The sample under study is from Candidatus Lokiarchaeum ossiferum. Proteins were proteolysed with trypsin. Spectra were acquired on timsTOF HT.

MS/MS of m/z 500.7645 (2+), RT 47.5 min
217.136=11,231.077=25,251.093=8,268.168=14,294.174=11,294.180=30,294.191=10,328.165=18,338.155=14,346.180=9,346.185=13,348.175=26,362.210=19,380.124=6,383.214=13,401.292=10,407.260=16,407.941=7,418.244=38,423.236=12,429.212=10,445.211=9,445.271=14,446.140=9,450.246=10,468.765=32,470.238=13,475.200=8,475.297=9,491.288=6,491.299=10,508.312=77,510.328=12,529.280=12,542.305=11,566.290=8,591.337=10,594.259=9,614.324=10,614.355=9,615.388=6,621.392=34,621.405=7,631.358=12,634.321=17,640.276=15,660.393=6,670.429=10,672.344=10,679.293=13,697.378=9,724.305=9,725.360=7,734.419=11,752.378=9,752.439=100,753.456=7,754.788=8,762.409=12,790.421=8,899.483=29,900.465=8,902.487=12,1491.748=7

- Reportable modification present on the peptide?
  Yes, oxidation on M2.

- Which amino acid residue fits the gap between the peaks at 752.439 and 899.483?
  The step is 147.044; methionine (M) with oxidation has residue mass 147.035 and matches it.

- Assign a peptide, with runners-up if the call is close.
  TM[Oxidation]MLTLFK
Est. probability: 0.99

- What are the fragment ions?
  b2-H2O = 231.077; y2 = 294.180; int(MLT-H2O) = 328.165; int(MLT) = 346.180; b3 = 380.124; y3 = 407.260; b4-CH4SO = 429.212; y7^2 = 450.246; precursor-CH4SO^2 = 468.765; b4-H2O = 475.200; y4-NH3 = 491.288; y4 = 508.312; b5 = 594.259; y5 = 621.392; y6-H2O = 734.419; y6 = 752.439; y7 = 899.483